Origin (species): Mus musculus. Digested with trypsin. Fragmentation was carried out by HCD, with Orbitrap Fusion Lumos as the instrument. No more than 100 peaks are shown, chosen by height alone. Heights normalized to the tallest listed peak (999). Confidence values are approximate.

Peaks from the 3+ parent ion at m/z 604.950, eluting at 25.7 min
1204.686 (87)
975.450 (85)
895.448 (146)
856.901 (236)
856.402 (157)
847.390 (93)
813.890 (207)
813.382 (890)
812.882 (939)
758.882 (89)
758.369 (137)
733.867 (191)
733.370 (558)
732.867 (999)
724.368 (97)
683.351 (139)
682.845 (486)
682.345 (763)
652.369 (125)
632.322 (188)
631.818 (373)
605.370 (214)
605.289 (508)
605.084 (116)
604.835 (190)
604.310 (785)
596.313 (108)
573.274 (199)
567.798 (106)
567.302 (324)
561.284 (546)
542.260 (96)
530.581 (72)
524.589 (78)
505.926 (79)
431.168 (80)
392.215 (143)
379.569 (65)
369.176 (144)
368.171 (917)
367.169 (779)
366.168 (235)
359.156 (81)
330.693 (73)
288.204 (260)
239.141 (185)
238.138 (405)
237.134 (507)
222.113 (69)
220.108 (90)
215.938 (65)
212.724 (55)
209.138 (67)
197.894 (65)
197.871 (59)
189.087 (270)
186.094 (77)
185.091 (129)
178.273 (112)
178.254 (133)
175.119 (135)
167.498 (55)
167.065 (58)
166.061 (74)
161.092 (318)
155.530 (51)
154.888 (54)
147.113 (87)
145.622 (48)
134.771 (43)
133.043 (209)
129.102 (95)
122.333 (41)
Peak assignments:
| m/z | ion |
|---|---|
| 133.043 | Imm-C(cam) |
| 161.092 | a2 |
| 175.119 | y1 |
| 189.087 | b2 |
| 288.204 | y2 |
| 330.693 | y5++ |
| 542.260 | y14+++ |
| 567.302 | y10++ |
| 567.798 | y10++ iso1 |
| 631.818 | y11++ |
| 632.322 | y11++ iso1 |
| 682.345 | y12++ |
| 682.845 | y12++ iso1 |
| 683.351 | y12++ iso2 |
| 732.867 | y13++ |
| 733.370 | y13++ iso1 |
| 733.867 | y13++ iso2 |
| 758.369 | y6-NH3 |
| 812.882 | y14++ |
| 813.382 | y14++ iso1 |
| 813.890 | y14++ iso2 |
| 847.390 | y15-H2O++ |
| 856.402 | y15++ |
| 856.901 | y15++ iso1 |
ID: TSC[Carbamidomethyl]TTESTGLDRSELR
Conf.: almost certain
Modifications: carbamidomethylation on C3
Chemical formula: C70H121N23O31S
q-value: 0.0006